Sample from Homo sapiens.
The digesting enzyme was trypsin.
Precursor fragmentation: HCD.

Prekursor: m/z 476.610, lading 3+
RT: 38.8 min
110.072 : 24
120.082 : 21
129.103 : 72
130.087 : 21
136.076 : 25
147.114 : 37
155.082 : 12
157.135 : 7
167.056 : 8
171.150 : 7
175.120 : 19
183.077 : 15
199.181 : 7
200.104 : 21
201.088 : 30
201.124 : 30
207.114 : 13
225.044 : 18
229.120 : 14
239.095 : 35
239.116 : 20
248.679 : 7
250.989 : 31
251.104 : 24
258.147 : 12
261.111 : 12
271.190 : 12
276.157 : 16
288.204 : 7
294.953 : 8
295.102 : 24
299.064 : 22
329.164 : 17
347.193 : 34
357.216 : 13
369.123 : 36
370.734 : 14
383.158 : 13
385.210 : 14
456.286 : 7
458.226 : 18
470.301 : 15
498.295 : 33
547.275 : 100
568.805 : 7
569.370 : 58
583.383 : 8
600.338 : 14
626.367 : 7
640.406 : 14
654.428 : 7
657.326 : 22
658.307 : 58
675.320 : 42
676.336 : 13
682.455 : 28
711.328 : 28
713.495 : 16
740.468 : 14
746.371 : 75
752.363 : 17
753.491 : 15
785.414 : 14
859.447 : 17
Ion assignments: y(5) (547.28), y(7) (746.37), y(1)-H2O (129.10), b(5) (569.37), y(6)-NH3 (658.31), y(1) (147.11), y(3) (347.19), int(Q[Deamidated]V-CO) (201.12), int(AE) (201.09), b(6) (682.46), y(6)-H2O (657.33), y(1)-NH3 (130.09), int(AQ) (200.10), y(4)-H2O (458.23), y(6)-H2O++ (329.16), y(8) (859.45), y(2) (276.16), int(KQ[Deamidated]VL) (470.30), b(7) (753.49), int(AE-H2O) (183.08), int(Q[Deamidated]V) (229.12), b(3) (357.22), y(2)-H2O (258.15), b(4) (456.29)
Top hit: VKQ[Deamidated]VLLAQAEAEK (99%)
Share of listed intensity explained: 52% | Cleavages seen: 9 of 12 | From protein: Flotillin-2 (FLOT2, Q14254) | Precursor neutral mass: 1426.808 Da